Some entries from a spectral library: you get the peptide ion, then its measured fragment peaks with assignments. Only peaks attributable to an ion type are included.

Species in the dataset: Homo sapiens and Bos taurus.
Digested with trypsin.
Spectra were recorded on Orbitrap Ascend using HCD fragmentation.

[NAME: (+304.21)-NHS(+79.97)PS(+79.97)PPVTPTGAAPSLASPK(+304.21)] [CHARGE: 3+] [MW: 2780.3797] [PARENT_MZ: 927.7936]
m/z	Intensität	Zuordnung
157.10	8	int PS-CO
167.08	11	int PS-H2O
185.09	8	int PS
305.21	31	intact tag
313.17	7	b3-H3PO4++
327.16	13	int PTGA
398.20	9	int PTGAA
419.25	11	b1
445.19	8	b5-H3PO4++
451.32	47	y1
502.31	14	y7++
548.37	100	y2
556.31	10	b2
625.33	41	b3-H3PO4
635.40	37	y3
682.29	15	b9-H2O++
706.44	32	y4
819.52	9	y5
840.90	20	b14-H3PO4++
889.38	41	b5-H3PO4
898.01	13	y16++
898.51	23	y16++ 13C
906.55	7	y6
1003.60	77	y7
1074.64	14	y8
1145.68	7	y9
1280.53	12	b8
1363.56	9	b9-H2O
1400.79	7	y12
1401.80	12	y12 13C
P(correct): 98%

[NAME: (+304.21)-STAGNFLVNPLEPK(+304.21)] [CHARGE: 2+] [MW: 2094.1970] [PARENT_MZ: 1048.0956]
m/z	Intensität	Zuordnung
305.21	7	intact tag
392.24	6	b1
451.32	7	y1
548.37	100	y2
564.32	8	b3
621.34	4	b4
677.42	9	y3
735.39	8	b5
854.46	5	a6
882.46	19	b6
887.54	29	y5
995.55	19	b7
1039.10	3	precursor-H2O++
1039.57	15	precursor-NH3++
1094.61	21	b8
1208.64	28	b9
1213.76	5	y8
1418.80	6	b11
1547.82	23	b12
1548.83	24	b12 13C
P(correct): 99%

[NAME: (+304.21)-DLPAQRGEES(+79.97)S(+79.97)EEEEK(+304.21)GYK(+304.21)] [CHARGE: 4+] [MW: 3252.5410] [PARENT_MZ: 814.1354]
m/z	Intensität	Zuordnung
305.21	7	intact tag
420.24	21	b1
451.32	10	y1
493.29	8	b6++
533.32	9	b2
552.35	8	y4++
586.32	5	b8++
586.82	6	b8++ 13C
616.87	4	y5++
650.84	7	b9++
671.40	10	y3
685.35	9	b10-H3PO4++
701.41	4	b4
745.91	4	y7++
789.64	67	precursor-H3PO4++++
789.89	100	precursor-H3PO4++++ 13C
790.14	84	precursor-H3PO4++++ 13C2
810.44	5	y8++
844.95	5	y9-H3PO4++
P(correct): 99%

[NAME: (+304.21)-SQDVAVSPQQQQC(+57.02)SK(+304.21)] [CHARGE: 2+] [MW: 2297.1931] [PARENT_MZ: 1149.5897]
m/z	Intensität	Zuordnung
305.21	10	intact tag
392.24	15	b1
451.32	12	y1
520.31	9	b2
538.34	8	y2
635.32	63	b3
698.38	18	y3
734.39	46	b4
805.44	57	b5
826.45	18	y4
876.51	10	a6
904.50	95	b6
937.45	9	y5-NH3
954.49	12	y5
991.52	80	b7
1082.56	15	y6
1140.57	23	precursor-H2O++
1141.08	42	precursor-NH3++
1216.62	10	b9
1307.66	85	y8
1394.69	100	y9
1493.75	20	y10
1564.80	33	y11
1663.84	19	y12
P(correct): 99%

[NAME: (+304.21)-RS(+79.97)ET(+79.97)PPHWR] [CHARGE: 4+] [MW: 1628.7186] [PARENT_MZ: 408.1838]
m/z	Intensität	Zuordnung
158.09	19	y1-NH3
159.09	23	imm. W
175.12	86	y1
207.12	13	int PH-CO
231.16	41	b1++
235.12	25	int PH
249.63	19	y3++
265.67	31	b2-H3PO4++
298.16	39	y4++
305.21	34	intact tag
314.66	19	b2++
330.19	38	b3-H3PO4++
344.17	18	y2-NH3
346.68	41	y5++
361.20	100	y2
420.70	73	b4-H3PO4++
498.25	77	y3
595.31	98	y4
692.36	15	y5
P(correct): 99%